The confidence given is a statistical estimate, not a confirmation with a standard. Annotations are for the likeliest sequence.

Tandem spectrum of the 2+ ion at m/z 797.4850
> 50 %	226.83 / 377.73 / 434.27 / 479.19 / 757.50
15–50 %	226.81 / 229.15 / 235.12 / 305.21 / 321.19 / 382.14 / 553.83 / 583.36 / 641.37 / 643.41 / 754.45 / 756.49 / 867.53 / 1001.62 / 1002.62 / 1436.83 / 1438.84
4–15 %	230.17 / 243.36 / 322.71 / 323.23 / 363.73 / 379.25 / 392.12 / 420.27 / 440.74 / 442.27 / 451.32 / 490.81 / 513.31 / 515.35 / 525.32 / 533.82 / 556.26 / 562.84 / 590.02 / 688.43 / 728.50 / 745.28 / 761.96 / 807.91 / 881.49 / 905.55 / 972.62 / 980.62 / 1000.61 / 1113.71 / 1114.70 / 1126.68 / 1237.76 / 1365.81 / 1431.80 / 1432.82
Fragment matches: 229.15 y2, 305.21 intact tag, 442.27 b1, 490.81 b6^2+, 513.31 b2, 525.32 b7-H2O^2+, 553.83 b8-H2O^2+, 562.84 b8^2+, 641.37 b3, 754.45 b4, 867.53 b5, 980.62 b6, 1237.76 b9, 1365.81 b10
Peptide: (tmtpro)-HAQILISGLQPL
ID confidence: 99%
Competing matches: nothing close
Modified residues: a TMTpro tag on the N-terminus
Chemical formula: C67[13C]7H125N17[15N]2O19
Explained intensity: 20%
Neutral mass: 1592.955 Da

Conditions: enzyme=trypsin. Acquired on Orbitrap Fusion Lumos.